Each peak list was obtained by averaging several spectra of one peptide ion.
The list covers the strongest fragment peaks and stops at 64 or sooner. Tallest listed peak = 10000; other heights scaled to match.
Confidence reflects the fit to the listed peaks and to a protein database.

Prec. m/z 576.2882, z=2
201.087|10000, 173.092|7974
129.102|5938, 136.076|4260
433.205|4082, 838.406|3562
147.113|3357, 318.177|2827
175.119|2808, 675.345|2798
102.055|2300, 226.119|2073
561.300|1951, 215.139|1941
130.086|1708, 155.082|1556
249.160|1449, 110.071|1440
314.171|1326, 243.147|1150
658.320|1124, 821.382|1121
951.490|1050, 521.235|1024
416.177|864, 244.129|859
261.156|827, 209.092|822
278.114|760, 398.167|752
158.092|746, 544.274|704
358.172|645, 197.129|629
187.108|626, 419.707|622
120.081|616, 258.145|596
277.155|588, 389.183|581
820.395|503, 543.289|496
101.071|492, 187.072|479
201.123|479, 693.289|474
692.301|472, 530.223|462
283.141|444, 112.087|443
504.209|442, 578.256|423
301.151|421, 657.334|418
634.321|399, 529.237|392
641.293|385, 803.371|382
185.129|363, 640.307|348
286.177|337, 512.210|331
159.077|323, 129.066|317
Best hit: AEIYNKDGNK - 99%
Modified residues: none | Monoisotopic mass: 1150.5619 Da | Stretches of unproven order: A1-E2
Interpreted peaks:
- imm E, 102.055
- y1-18, 129.102
- y1-17, 130.086
- imm Y, 136.076
- y1, 147.113
- a2, 173.092
- b2, 201.087
- y2-18, 243.147
- y2-17, 244.129
- IY-28 internal, 249.160
- y2, 261.156
- IY internal, 277.155
- YN internal, 278.114
- a3, 286.177
- y3-17, 301.151
- b3, 314.171
- y3, 318.177
- NKD internal, 358.172
- y4-17, 416.177
- y7^2+, 419.707
- y4, 433.205
- YNKD internal, 521.235
- y5-18, 543.289
- y5-17, 544.274
- y5, 561.300
- y6-18, 657.334
- y6-17, 658.320
- y6, 675.345
- y7-18, 820.395
- y7-17, 821.382
- y7, 838.406
- y8, 951.490

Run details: Sample origin: Escherichia coli. The fragments were produced by HCD.